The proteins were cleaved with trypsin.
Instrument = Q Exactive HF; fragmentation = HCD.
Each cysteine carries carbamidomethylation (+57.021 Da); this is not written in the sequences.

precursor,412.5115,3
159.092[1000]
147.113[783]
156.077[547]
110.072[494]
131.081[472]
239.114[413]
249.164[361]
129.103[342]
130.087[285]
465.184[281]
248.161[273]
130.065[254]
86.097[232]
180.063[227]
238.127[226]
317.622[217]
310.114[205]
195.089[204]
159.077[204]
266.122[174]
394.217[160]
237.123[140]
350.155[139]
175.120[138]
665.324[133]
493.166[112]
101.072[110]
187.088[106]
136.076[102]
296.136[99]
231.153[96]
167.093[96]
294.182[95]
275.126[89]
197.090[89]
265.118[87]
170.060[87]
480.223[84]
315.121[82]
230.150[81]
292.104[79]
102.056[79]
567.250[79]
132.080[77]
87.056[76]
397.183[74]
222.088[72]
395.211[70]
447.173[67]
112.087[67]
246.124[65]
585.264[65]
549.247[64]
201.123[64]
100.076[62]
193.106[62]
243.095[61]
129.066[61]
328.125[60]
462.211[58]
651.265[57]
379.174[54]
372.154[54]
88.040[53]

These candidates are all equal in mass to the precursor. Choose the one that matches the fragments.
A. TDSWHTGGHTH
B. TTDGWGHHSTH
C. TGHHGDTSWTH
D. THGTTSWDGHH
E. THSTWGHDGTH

D = THGTTSWDGHH. b and y ion matches: 2 for A, 2 for B, 4 for C, 8 for D and 3 for E.

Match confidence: 0.99
Peaks accounted for: imm(D) = 88.040, imm(H) = 110.072, y1 = 156.077, imm(W) = 159.092, b2 = 239.114, y2-H2O = 275.126, b3 = 296.136, int. DGH = 310.114, y3 = 350.155, b4-H2O = 379.174, b4 = 397.183, y4-H2O = 447.173, y4 = 465.184, b5-H2O = 480.223, b6-H2O = 567.250, b6 = 585.264, y5 = 651.265